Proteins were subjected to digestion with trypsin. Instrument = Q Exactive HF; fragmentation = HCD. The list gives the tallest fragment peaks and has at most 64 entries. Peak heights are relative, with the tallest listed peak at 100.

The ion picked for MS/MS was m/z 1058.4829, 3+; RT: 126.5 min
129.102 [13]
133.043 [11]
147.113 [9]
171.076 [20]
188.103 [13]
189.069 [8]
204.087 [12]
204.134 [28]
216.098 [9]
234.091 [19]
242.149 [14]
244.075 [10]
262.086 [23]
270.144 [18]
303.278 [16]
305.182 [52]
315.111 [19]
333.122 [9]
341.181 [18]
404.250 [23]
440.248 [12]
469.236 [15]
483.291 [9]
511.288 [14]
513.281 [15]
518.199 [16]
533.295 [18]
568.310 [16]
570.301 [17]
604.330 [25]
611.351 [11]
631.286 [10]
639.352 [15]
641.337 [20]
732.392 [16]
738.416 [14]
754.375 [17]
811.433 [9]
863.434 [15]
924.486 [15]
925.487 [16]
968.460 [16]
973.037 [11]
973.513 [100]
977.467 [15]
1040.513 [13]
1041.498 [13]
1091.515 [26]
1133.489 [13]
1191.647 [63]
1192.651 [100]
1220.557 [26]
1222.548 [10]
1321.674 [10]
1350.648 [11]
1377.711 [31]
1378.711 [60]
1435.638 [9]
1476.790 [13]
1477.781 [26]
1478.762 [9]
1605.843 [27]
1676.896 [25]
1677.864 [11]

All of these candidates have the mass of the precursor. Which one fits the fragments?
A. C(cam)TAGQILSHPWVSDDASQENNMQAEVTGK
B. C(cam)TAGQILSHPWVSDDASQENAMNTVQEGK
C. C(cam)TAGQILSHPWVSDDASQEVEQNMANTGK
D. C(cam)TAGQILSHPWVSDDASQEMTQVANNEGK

Best fit: A

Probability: 99%
Peak assignments: 129.10 (y1-H2O); 133.04 (a1); 147.11 (y1); 204.13 (y2); 234.09 (a2); 244.08 (b2-H2O); 262.09 (b2); 305.18 (y3); 315.11 (b3-H2O); 333.12 (b3); 404.25 (y4); 518.20 (b5); 533.30 (y5); 604.33 (y6); 631.29 (b6); 732.39 (y7); 863.43 (y8); 968.46 (b9); 977.47 (y9); 1091.52 (y10); 1220.56 (y11); 1350.65 (b12); 1435.64 (y13)